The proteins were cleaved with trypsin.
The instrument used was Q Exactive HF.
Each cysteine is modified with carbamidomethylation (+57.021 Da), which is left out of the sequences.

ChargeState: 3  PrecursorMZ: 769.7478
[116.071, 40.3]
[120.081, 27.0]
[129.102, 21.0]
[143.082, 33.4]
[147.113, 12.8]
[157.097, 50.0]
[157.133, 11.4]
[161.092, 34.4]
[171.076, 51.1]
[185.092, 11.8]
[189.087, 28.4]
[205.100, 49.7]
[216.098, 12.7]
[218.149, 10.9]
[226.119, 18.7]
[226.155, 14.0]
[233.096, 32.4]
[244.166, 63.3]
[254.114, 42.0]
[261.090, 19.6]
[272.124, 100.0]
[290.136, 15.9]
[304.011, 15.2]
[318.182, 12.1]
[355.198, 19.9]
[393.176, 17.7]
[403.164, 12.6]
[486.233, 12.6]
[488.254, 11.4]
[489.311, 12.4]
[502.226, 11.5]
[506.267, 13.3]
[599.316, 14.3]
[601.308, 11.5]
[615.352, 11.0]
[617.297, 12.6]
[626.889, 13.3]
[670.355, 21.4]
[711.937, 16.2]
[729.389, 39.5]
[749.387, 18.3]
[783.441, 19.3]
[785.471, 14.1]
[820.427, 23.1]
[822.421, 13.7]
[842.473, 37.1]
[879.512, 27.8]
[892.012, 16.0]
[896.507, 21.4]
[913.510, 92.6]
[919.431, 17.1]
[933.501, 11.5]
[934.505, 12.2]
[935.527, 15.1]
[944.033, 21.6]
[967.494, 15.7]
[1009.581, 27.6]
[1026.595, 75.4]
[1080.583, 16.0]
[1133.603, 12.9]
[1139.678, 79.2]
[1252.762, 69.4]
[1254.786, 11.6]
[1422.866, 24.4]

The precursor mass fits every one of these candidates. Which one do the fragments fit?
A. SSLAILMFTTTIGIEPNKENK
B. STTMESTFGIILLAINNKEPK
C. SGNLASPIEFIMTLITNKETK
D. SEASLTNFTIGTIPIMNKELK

The answer is STTMESTFGIILLAINNKEPK, option B.

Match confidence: 99%
Ions assigned:
  120.081 imm. F
  129.102 y_1-H2O
  147.113 y_1
  161.092 a_2
  171.076 b_2-H2O
  189.087 b_2
  205.100 int. TM-CO
  226.155 y_2-H2O
  233.096 int. TM
  244.166 y_2
  261.090 int. ME
  272.124 b_3-H2O
  290.136 b_3
  318.182 int. FGI
  355.198 y_3-H2O
  393.176 int. STFG
  403.164 b_4-H2O
  486.233 int. NNKE
  615.352 y_5
  626.889 y_11++
  711.937 y_13++
  729.389 y_6
  785.471 y_14++
  842.473 y_7
  879.512 y_16++
  913.510 y_8
  935.527 y_17-NH3++
  944.033 y_17++
  1026.595 y_9
  1139.678 y_10
  1252.762 y_11
  1422.866 y_13
Likely also present: NTTNAVICEGIGAAIAMETGIAK (3+), giving b_2 216.098, y_2 218.149, b_5 502.226, y_7 749.387, y_8 820.427, y_9 933.501